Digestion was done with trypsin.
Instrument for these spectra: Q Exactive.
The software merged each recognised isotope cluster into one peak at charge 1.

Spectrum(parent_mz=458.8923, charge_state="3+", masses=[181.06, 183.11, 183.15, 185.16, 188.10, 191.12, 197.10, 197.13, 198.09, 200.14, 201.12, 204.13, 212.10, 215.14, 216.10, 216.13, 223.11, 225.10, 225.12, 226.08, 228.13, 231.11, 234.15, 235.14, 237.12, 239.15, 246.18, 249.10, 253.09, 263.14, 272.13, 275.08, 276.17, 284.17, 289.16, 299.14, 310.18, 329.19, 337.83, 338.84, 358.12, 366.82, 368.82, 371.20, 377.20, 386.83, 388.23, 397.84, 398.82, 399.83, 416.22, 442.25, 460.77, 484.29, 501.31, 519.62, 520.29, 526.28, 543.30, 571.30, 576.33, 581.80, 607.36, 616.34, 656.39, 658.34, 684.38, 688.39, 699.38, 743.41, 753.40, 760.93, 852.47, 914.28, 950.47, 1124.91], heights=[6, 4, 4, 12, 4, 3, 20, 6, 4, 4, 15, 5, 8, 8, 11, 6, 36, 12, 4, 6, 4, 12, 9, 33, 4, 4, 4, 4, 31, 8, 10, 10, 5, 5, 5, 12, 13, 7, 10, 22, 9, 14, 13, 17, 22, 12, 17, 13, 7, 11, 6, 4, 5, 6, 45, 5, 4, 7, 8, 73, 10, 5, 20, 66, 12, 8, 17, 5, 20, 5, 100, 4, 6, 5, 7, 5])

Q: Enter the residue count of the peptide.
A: Its length is 11 residues.

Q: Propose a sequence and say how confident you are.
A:
1) FC[Carbamidomethyl]NTVHDIVNR (confidence 0.99)

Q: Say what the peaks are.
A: 753.40 (y6), 616.34 (y5), 501.31 (y4), 377.20 (y6^2), 388.23 (y3), 371.20 (y3-17), 272.13 (y2-17), 484.29 (y4-17), 852.47 (y7), 289.16 (y2)

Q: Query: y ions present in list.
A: y2, y3, y4, y5, y6 and y7.

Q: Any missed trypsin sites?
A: No, none.

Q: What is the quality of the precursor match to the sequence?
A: The error is +2.9 ppm relative to the theoretical m/z of 458.8909.